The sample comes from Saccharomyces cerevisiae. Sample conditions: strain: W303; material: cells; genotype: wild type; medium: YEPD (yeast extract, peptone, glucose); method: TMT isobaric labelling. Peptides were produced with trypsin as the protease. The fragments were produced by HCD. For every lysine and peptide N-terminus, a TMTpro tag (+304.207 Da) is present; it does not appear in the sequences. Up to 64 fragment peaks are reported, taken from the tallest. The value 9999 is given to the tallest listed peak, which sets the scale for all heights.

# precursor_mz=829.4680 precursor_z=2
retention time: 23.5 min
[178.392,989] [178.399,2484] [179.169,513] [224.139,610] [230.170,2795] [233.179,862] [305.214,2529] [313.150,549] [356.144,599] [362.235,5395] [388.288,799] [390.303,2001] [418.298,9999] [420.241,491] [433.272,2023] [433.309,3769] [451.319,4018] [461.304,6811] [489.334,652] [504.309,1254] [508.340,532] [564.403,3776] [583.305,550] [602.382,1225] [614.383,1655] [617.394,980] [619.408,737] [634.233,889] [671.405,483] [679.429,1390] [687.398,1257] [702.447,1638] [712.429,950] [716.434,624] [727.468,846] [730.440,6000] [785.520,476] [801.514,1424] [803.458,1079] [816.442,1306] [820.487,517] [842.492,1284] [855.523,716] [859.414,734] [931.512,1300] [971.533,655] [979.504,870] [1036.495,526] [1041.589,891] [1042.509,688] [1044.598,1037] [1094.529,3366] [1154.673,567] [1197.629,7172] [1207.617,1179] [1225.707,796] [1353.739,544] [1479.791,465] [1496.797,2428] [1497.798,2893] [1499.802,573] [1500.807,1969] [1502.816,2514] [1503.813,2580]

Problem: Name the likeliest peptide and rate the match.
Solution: GVPEEYDLK
Confidence in the match: 99%
Also possible: none in contention

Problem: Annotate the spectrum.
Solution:
y1+ 451.319
y2+ 564.403
y3+ 679.429
y4+ 842.492
y5+ 971.533
y7+ 1197.629
b1+ 362.235
b2+ 461.304
b4+ 687.398
b5+ 816.442
b6+ 979.504
b7+ 1094.529
b8+ 1207.617
a2+ 433.309
internal PEE 356.144
internal PEEYD 634.233
intact tag 305.214